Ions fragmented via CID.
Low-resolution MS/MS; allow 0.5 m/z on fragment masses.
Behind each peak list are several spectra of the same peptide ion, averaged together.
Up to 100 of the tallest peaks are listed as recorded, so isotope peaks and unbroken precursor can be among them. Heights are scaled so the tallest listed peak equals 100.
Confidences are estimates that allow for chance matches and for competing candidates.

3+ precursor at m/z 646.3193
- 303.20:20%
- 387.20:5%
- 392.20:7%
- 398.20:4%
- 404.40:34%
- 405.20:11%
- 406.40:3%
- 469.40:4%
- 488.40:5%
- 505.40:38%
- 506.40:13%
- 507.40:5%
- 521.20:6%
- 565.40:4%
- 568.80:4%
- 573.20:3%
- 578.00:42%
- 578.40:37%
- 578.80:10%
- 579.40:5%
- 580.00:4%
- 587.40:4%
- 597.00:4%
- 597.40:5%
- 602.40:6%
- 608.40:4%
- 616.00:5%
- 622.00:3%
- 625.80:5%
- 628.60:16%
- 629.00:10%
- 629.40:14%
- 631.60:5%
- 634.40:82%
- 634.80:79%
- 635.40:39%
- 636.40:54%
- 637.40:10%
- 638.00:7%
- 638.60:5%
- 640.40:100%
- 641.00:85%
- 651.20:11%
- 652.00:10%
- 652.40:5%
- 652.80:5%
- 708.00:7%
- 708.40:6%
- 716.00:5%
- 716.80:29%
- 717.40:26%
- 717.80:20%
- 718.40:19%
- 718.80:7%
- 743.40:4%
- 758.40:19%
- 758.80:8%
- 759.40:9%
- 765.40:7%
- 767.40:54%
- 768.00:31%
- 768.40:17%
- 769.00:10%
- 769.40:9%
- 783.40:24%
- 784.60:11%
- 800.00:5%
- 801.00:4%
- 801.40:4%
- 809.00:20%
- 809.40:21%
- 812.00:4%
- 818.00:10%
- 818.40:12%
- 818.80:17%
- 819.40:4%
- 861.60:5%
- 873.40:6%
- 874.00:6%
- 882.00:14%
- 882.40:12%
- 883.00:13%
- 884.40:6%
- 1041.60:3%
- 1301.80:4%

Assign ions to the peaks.
303.20,y2
404.40,y3
505.40,y4
636.40,y5
783.40,y6
597.40,b5
1041.60,b9
578.00,b10++
1301.80,b11
651.20,b11++
716.80,b12++
767.40,b13++
818.00,b14++
882.00,b15++
488.40,y4-NH3
765.40,y6-H2O
758.40,b13-H2O++
809.00,b14-H2O++
640.40,prec-H2O+++
405.20,y3 isotope
637.40,y5 isotope
784.60,y6 isotope

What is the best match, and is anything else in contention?
DLRPDEVTDLFMTTQR (confidence 99%)

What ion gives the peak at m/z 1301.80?
Identity of m/z 1301.80: b11 - the first 11 residues (DLRPDEVTDLF), charge 1+.

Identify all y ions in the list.
y2, y3, y4, y5 and y6.

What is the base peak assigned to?
Ion prec-H2O+++ is the peak at m/z 640.40: the whole peptide after loss of water.